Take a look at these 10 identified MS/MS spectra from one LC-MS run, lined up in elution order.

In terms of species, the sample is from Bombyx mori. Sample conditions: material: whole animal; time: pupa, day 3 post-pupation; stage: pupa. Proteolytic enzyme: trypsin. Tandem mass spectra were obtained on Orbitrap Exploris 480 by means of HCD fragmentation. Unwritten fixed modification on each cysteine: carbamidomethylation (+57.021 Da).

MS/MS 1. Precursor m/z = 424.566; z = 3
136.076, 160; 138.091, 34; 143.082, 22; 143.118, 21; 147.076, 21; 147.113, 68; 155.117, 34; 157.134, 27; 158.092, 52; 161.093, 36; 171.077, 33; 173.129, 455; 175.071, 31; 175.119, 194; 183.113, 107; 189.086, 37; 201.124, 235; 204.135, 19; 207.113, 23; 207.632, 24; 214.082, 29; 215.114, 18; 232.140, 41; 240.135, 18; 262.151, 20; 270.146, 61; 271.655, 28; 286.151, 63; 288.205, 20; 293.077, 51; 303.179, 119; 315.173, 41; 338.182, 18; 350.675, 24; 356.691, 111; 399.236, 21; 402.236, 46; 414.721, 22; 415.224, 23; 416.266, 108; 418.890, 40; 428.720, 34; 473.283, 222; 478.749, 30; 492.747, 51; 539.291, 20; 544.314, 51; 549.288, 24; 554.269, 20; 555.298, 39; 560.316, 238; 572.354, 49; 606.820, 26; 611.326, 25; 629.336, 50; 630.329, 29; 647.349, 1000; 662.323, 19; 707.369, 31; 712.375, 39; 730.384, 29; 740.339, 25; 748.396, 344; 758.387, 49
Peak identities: 175.119 y1; 288.205 y2; 416.266 y3; 572.354 y5; 286.151 b4++; 350.675 b5++; 428.720 b7++; 492.747 b8++; 549.288 b9++; 158.092 y1-NH3; 399.236 y3-NH3; 554.269 b4-NH3; 740.339 b6-NH3; 418.890 parent-NH3+++
Ranked matches:
* RREEEGVQLR (0.90)
Protein's organism: Bombyx mori | Measured neutral mass: 1270.676 Da

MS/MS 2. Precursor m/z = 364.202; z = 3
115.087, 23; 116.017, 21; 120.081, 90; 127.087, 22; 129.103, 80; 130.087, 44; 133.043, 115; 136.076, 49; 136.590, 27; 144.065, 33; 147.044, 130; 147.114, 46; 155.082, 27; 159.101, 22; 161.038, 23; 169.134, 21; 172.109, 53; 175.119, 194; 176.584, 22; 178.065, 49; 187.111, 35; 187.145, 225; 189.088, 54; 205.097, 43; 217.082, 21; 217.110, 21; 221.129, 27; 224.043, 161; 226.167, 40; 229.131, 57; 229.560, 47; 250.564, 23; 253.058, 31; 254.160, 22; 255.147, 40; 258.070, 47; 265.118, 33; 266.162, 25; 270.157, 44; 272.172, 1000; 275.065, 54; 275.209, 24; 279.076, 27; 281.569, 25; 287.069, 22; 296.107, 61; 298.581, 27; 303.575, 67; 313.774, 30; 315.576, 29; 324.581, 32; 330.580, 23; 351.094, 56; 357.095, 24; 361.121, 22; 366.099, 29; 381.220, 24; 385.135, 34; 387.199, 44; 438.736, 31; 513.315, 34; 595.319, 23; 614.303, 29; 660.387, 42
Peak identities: 147.114 y1; 275.209 y2; 513.315 y4; 660.387 y5; 381.220 y6++; 438.736 y7++; 129.103 y1-H2O; 130.087 y1-NH3; 187.145 a2; 120.081 imm F
Ranked matches:
* TIDTFTHKK (0.90)
Protein's organism: Bombyx mori | Measured neutral mass: 1089.584 Da

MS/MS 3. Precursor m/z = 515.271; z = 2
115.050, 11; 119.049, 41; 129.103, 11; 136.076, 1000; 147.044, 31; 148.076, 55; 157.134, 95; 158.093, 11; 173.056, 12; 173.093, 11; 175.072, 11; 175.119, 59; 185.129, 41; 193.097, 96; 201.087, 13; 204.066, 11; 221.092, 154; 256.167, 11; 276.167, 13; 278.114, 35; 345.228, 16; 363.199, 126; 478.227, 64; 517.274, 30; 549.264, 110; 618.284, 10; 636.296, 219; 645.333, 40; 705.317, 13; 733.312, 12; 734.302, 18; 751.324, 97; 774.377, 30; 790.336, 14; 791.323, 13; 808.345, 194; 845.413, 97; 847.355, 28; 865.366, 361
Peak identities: 175.119 y1; 345.228 y3; 517.274 y5; 645.333 y6; 774.377 y7; 845.413 y8; 185.129 b2; 256.167 b3; 158.093 y1-NH3; 157.134 a2
Ranked matches:
* AIAEQGDAVR (0.90)
Measured neutral mass: 1028.527 Da

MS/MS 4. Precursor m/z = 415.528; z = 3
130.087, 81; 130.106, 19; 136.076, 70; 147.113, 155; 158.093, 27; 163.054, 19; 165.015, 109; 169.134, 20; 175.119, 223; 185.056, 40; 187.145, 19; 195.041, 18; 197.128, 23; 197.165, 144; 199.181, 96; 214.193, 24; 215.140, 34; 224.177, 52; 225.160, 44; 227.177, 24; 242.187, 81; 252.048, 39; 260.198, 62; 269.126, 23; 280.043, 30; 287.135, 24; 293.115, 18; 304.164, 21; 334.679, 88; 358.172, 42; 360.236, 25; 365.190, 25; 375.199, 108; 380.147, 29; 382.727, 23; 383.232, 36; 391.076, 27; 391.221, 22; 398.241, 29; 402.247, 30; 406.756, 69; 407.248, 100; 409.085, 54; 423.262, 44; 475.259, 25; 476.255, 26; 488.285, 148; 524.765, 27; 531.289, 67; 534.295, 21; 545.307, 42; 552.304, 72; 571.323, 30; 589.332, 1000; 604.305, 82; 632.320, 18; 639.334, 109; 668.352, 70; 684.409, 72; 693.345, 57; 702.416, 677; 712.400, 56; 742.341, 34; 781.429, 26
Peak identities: 175.119 y1; 402.247 y3; 531.289 y4; 668.352 y5; 334.679 y5++; 781.429 y6; 391.221 y6++; 158.093 y1-NH3
Ranked matches:
* DNSM(+15.99)IHELNR (0.90)
Measured neutral mass: 1243.562 Da

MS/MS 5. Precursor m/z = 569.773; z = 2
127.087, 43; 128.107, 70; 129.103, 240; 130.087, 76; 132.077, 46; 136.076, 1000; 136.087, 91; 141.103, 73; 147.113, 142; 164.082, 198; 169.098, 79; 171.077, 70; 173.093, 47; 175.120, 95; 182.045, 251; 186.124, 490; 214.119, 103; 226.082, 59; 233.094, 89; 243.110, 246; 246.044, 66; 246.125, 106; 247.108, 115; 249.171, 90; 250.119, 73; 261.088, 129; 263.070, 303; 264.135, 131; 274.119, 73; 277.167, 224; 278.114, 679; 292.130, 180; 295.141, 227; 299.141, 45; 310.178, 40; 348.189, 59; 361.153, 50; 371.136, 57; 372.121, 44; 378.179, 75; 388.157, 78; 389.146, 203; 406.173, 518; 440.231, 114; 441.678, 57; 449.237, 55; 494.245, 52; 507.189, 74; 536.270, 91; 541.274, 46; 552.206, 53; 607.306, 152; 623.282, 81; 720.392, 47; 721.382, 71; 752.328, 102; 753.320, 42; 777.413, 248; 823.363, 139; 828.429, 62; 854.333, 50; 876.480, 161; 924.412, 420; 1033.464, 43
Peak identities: 147.113 y1; 348.189 y4; 449.237 y5; 536.270 y6; 607.306 y7; 720.392 y8; 777.413 y9; 876.480 y10; 263.070 b2; 129.103 y1-H2O; 130.087 y1-NH3; 186.124 y2-H2O
Ranked matches:
* DM(+15.99)VGIASTGSGK (0.90)
Measured neutral mass: 1137.531 Da
Likely interfering peptide: NVTAEEMTSR, charge 2, m/z 569.26; its peaks: 175.120 y1; 214.119 b2; 623.282 y5; 752.328 y6; 823.363 y7; 924.412 y8

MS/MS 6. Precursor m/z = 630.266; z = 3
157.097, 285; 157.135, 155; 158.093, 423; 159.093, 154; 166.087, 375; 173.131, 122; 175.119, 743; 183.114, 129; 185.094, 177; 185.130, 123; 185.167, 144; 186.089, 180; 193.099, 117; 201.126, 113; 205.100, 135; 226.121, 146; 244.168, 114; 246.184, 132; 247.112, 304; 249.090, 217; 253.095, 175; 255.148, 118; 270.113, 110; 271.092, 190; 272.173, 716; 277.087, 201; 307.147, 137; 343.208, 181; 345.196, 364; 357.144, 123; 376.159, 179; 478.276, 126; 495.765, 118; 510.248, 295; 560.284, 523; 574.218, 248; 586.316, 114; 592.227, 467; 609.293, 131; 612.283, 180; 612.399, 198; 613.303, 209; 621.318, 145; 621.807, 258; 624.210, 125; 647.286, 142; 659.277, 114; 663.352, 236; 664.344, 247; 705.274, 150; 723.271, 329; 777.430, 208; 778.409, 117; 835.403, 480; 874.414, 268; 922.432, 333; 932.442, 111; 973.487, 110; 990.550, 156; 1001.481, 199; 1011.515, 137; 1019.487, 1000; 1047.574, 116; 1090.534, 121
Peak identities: 246.184 y2; 478.276 y4; 663.352 y6; 835.403 y8; 922.432 y9; 1019.487 y10; 510.248 y10++; 247.112 b2; 376.159 b3; 592.227 b5; 723.271 b6; 1001.481 y10-H2O; 183.114 b2-CH4SO; 574.218 b5-H2O; 659.277 b6-CH4SO; 357.144 internal PSGD
Ranked matches:
* VM(+15.99)ESEMM(+15.99)PSGDGQTMVK (0.95)
Measured neutral mass: 1887.776 Da

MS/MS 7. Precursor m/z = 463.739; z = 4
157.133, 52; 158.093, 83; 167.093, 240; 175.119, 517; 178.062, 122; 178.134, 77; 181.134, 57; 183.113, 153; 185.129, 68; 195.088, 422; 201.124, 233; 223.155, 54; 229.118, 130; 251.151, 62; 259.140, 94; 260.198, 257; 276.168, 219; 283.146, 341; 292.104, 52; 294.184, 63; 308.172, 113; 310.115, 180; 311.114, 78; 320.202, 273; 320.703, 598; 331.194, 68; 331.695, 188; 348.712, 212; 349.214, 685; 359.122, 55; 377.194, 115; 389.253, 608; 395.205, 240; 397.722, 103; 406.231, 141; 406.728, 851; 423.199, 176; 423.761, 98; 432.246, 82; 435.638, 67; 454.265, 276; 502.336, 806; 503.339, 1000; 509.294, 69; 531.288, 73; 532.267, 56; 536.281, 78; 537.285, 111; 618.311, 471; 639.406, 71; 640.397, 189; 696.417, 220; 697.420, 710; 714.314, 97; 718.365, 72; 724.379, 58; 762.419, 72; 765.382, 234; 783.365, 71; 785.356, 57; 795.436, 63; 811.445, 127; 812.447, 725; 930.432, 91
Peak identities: 175.119 y1; 532.267 y4; 783.365 y7; 930.432 y8; 276.168 b5++; 158.093 y1-NH3
Ranked matches:
* VPTRPGNTVFGGHNWGR (0.90)
Protein's organism: Bombyx mori | Measured neutral mass: 1850.927 Da

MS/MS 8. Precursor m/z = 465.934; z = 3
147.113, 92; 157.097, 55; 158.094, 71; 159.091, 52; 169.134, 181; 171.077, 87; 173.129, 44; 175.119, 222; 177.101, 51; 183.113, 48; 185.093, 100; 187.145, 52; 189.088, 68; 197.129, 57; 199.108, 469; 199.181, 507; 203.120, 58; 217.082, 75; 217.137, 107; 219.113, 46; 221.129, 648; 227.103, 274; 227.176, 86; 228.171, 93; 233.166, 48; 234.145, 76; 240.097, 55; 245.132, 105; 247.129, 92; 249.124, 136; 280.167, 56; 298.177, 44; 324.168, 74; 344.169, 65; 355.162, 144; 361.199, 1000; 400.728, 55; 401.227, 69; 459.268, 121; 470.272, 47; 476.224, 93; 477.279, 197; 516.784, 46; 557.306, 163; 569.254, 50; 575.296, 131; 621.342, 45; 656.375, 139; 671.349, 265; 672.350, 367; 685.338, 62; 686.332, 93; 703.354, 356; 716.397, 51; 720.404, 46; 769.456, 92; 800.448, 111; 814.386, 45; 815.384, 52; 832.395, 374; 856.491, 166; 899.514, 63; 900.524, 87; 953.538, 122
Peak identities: 147.113 y1; 234.145 y2; 470.272 y4; 557.306 y5; 656.375 y6; 769.456 y7; 856.491 y8; 953.538 y9; 477.279 y9++; 227.176 b2; 199.181 a2
Ranked matches:
* LITDPSLVSHVSK (0.99)
Measured neutral mass: 1394.780 Da

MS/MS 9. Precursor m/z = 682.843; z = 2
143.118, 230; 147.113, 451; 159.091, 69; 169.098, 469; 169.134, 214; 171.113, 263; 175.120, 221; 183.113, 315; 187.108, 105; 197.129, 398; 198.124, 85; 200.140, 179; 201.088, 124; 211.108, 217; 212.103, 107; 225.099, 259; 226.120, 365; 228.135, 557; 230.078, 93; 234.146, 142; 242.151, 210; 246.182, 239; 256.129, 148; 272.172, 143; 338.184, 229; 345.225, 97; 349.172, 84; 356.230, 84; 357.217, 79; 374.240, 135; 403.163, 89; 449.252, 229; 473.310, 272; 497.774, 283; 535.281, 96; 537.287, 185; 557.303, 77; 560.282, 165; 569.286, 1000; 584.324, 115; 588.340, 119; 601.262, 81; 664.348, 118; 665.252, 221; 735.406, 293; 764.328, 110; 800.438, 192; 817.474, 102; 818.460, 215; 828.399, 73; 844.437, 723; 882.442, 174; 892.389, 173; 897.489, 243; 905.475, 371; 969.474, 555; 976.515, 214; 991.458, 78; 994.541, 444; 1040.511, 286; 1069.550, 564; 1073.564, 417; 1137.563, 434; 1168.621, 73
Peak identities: 147.113 y1; 246.182 y2; 374.240 y3; 473.310 y4; 588.340 y5; 735.406 y6; 882.442 y7; 969.474 y8; 1040.511 y9; 1137.563 y10; 569.286 y10++; 228.135 b2; 892.389 b8; 991.458 b9; 356.230 y3-H2O; 357.217 y3-NH3; 905.475 y8-CH4SO; 976.515 y9-CH4SO; 1073.564 y10-CH4SO; 537.287 y10-CH4SO++; 560.282 y10-H2O++; 211.108 b2-NH3; 200.140 a2; 256.129 internal PAS; 403.163 internal PASM(+15.99)
Ranked matches:
* INPASM(+15.99)FDVQVK (0.90)
Protein's organism: Bombyx mori | Measured neutral mass: 1363.671 Da

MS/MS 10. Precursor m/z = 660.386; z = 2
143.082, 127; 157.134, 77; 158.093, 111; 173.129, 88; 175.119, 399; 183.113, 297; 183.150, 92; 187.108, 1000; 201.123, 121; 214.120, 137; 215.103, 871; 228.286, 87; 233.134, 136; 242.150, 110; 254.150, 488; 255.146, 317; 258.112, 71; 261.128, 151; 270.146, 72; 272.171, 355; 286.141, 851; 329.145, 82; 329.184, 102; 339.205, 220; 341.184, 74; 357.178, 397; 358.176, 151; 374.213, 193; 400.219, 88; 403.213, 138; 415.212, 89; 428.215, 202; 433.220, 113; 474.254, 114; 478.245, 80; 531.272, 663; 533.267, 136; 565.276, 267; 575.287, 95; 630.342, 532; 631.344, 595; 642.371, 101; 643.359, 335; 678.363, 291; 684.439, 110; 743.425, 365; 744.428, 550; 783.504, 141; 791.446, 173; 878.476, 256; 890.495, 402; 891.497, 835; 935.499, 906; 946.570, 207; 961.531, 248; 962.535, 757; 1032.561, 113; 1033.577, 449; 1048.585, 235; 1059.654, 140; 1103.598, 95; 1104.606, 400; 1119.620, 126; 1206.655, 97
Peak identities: 175.119 y1; 684.439 y6; 783.504 y7; 946.570 y8; 1059.654 y9; 261.128 b2; 374.213 b3; 1032.561 b9; 158.093 y1-NH3; 233.134 a2
Ranked matches:
* M(+15.99)LLYVIVSPLR (0.90)
Protein's organism: Bombyx mori | Measured neutral mass: 1318.757 Da